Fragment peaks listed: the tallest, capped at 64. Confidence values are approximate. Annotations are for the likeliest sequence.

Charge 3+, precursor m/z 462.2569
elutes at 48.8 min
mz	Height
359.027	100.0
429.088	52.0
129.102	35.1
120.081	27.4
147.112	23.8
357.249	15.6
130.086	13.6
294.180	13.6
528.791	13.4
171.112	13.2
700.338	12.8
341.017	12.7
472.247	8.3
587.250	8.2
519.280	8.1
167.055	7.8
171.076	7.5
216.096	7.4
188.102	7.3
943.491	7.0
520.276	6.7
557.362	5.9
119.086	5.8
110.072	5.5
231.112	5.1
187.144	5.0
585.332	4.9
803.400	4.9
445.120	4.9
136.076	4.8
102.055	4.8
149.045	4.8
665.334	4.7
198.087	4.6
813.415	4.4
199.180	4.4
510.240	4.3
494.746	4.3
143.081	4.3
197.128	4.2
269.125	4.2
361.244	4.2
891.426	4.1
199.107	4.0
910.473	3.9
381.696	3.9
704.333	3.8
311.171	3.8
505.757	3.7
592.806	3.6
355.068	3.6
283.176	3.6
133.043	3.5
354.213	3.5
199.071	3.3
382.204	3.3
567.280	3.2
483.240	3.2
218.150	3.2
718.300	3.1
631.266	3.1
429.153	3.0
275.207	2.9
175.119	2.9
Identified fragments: 147.112 [y1 +K] | 357.249 [y3 +PL] | 943.491 [y9] | 472.247 [y9^2] | 528.791 [y10^2 +L] | 585.332 [y11^2 +I] | 216.096 [b2 +NT] | 129.102 [y1-18] | 130.086 [y1-17] | 520.276 [y10-17^2] | 198.087 [b2-18] | 199.071 [b2-17] | 311.171 [b3-18] | 505.757 [b10-18^2] | 188.102 [a2]
Proposed peptide: NTILGNGSRDPLK
ID confidence: probable
Elemental formula: C58H101N19O20; Precursor error: +1.3 ppm; Measured neutral mass: 1383.749 Da; Residues whose order the peaks leave open: N1-T2, G5-D10, P11-L12

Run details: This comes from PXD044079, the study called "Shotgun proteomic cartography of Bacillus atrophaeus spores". Biological source: Bacillus atrophaeus ATCC 9372. Experimental condition: strain: ATCC 9372; material: spores; extract: SDS-PAGE single band, trypsin digest. Digestion enzyme: trypsin. These spectra were measured on Q Exactive HF.